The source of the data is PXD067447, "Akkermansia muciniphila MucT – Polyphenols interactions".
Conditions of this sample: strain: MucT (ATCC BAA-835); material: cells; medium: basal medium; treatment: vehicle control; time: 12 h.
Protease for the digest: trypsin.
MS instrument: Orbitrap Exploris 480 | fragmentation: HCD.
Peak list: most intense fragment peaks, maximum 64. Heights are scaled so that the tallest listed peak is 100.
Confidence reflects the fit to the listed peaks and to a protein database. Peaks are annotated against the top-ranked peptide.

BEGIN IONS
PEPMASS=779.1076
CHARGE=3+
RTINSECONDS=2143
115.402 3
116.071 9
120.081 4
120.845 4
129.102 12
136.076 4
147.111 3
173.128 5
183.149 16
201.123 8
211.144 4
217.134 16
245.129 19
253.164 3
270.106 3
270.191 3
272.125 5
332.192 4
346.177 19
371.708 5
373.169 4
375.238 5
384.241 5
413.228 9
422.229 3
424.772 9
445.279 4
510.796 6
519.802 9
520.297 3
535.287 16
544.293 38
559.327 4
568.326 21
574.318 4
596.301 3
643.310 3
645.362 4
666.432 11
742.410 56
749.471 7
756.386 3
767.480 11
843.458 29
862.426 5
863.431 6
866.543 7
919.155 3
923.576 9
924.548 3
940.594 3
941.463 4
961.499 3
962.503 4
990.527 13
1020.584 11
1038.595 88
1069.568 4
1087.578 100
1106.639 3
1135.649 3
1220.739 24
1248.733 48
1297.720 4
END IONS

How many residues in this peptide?
It has 22 residues.

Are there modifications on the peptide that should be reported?
The answer is no.

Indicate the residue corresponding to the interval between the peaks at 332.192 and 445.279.
The gap comes to 113.087. The residue that fits is leucine or isoleucine (L/I), residue mass 113.084.

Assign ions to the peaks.
147.111: y1, 332.192: y3, 445.279: y4, 574.318: y5, 645.362: y6, 742.410: y7, 371.708: y7^2, 843.458: y8, 422.229: y8^2, 990.527: y9, 1087.578: y10, 544.293: y10^2, 1297.720: y12, 270.191: b2, 666.432: b6, 767.480: b7, 384.241: b7^2, 866.543: b8, 923.576: b9, 1038.595: b10, 519.802: b10^2, 1135.649: b11, 568.326: b11^2, 1248.733: b12, 129.102: y1-H2O, 201.123: y2-NH3, 413.228: y8-H2O^2, 1069.568: y10-H2O, 535.287: y10-H2O^2, 253.164: b2-NH3, 749.471: b7-H2O, 375.238: b7-H2O^2, 424.772: b8-H2O^2, 1020.584: b10-H2O, 510.796: b10-H2O^2, 559.327: b11-H2O^2, 1220.739: a12, 183.149: int PI-CO, 211.144: int PI, 217.134: int PF-CO, 245.129: int PF, 270.106: int GDP, 272.125: int VGD, 346.177: int PFT, 373.169: int TVGD, 596.301: int PAELNA, 643.310: int PFTPAE, 120.081: imm F

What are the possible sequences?
LRPVTVTVGDPIPFTPAELNAK
Probability: 0.99

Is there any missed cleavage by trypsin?
There are none.